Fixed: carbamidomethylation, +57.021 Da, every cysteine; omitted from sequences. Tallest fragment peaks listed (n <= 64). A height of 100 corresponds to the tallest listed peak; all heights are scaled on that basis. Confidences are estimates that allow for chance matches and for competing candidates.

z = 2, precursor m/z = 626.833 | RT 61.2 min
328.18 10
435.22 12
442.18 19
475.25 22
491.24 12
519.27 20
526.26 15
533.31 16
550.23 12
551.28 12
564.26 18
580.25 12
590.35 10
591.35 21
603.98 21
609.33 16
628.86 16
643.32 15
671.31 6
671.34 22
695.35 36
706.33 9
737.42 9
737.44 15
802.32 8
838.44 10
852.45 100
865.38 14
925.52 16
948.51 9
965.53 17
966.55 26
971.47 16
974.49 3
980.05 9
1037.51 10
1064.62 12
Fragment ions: 852.45 (y(7)), 965.53 (y(8)), 865.38 (b(8)), 1064.62 (y(9)), 590.35 (y(5)), 737.42 (y(6)), 948.51 (y(8)-NH3)
Peptide call: GMVIDFSDLKK
Confidence: 0.99
PTMs: none
Explained intensity: 27%
Backbone bonds with an ion: 6 of 10
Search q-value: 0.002

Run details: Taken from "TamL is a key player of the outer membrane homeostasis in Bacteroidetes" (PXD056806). The sample originates from Flavobacterium johnsoniae. Sample conditions: medium: CYE medium. Proteins were subjected to digestion with trypsin. Spectra were acquired on timsTOF Pro.